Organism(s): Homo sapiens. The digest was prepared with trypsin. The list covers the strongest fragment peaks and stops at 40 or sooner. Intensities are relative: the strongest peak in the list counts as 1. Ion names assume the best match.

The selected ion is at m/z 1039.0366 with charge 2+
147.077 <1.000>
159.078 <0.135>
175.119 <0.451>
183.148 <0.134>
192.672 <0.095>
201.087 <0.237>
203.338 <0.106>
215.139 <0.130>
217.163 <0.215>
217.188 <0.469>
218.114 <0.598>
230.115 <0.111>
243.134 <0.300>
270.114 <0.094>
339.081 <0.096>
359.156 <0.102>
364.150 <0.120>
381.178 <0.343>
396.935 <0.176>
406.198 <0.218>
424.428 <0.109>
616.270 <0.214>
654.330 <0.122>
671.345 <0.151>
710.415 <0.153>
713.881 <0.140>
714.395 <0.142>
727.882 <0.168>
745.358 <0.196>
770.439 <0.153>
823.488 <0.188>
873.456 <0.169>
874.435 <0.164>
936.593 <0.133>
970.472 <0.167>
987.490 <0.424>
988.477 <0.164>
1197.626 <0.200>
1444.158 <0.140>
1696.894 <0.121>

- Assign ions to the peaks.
  y1 (147.077), y2 (218.114), y3 (381.178), b2 (215.139), b6 (745.358), b7 (873.456), b8 (987.490), b10 (1197.626), b12++ (671.345), b13++ (727.882), b15 (1696.894), y2-NH3 (201.087), y3-NH3 (364.150), y13-H2O++ (714.395), b8-NH3 (970.472), internal-LE (243.134), internal-LEY (406.198)

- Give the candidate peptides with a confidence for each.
  LTEC[+57.0215]QLKNPISGLLEYAQ - confident, 99%

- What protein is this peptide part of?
  Double-stranded RNA-specific adenosine deaminase (ADAR, P55265), residues 496 to 513.

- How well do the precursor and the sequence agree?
  With a calculated m/z of 1039.0353, the error comes to +1.2 ppm.

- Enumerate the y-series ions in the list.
  y1, y2 and y3.

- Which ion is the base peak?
  Assignment for m/z 147.077: y1, i.e. the last residue (Q), charge 1+.